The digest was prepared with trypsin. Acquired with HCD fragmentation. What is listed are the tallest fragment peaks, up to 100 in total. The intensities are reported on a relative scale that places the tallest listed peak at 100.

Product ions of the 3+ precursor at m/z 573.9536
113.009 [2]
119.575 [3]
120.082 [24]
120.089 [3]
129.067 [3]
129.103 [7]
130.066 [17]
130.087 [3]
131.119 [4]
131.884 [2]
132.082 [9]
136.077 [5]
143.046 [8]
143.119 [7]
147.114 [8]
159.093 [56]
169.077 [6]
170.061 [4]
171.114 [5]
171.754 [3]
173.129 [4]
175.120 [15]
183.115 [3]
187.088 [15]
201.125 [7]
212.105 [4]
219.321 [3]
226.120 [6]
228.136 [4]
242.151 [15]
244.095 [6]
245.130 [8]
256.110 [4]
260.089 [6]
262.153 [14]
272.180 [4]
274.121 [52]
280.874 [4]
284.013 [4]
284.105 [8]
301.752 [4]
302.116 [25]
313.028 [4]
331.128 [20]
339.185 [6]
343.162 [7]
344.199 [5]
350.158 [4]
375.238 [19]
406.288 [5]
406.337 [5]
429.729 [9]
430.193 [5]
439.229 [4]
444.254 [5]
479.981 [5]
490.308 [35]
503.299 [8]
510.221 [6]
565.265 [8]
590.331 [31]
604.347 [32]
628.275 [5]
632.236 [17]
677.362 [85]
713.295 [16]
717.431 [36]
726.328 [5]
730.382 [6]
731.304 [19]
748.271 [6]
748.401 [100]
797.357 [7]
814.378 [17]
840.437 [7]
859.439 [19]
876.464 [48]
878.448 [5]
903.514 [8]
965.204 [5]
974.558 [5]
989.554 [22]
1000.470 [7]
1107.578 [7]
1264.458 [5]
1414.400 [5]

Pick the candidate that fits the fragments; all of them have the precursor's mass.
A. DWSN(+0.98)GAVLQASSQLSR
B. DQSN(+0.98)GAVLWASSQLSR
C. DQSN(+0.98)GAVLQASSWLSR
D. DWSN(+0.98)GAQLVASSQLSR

The answer is A. Matches (b and y ions) = 13 for A, 10 for B, 5 for C and 10 for D.

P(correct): 99%
Labelled peaks:
175.120  y1
262.153  y2
375.238  y3
503.299  y4
590.331  y5
677.362  y6
339.185  y6^2
748.401  y7
876.464  y8
989.554  y9
302.116  b2
632.236  b6
731.304  b7
859.439  y8-NH3
429.729  y8-H2O^2
284.105  b2-H2O
713.295  b7-H2O
274.121  a2
129.067  internal GA
143.119  internal AV-CO
171.114  internal AV
173.129  internal LS-CO
183.115  internal LS-H2O
201.125  internal LS
228.136  internal GAV
242.151  internal LQ
244.095  internal N(+0.98)GA
260.089  internal SN(+0.98)G
331.128  internal SN(+0.98)GA
343.162  internal N(+0.98)GAV
159.093  immonium W